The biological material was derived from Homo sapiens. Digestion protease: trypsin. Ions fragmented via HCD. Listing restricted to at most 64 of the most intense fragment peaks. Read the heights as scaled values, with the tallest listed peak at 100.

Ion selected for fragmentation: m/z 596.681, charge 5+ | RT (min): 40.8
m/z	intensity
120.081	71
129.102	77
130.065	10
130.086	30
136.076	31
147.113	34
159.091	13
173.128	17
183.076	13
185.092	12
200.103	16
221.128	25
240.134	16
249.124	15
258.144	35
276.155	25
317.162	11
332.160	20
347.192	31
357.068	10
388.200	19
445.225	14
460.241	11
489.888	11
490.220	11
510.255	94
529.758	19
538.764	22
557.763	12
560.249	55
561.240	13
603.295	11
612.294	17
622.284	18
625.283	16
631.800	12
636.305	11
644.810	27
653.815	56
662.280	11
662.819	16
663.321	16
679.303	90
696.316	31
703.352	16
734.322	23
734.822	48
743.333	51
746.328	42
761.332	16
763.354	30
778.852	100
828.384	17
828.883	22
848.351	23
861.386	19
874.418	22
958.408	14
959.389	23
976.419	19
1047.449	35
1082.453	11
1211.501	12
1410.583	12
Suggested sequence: KGMAGDWKTTFTVAQNERFDADYAEK [very strong]
Intensity explained: 76%
Bond coverage: 21 of 25
Measured neutral mass: 2978.369 Da
Order not shown by the fragments: K1-M3, F19-D20
Peaks accounted for: imm F 120.08, y1-H2O 129.10, y1-NH3 130.09, imm Y 136.08, y1 147.11, imm W 159.09, int AQ 200.10, int TF-CO 221.13, int TF 249.12, y2-H2O 258.14, y2 276.16, b3 317.16, y3 347.19, b4 388.20, b5 445.23, y4 510.26, b10-H2O^2 529.76, b10^2 538.76, y9^2 557.76, b6 560.25, b11-H2O^2 603.30, b11^2 612.29, y10^2 622.28, y5 625.28, b12-H2O^2 653.82, b12^2 662.82, b12^2 iso1 663.32, y11^2 679.30, y6 696.32, b13-H2O^2 703.35, y12-H2O^2 734.32, y12-NH3^2 734.82, y12^2 743.33, b7 746.33, y13^2 778.85, y14^2 828.38, y14^2 iso1 828.88, b8 874.42, y8 958.41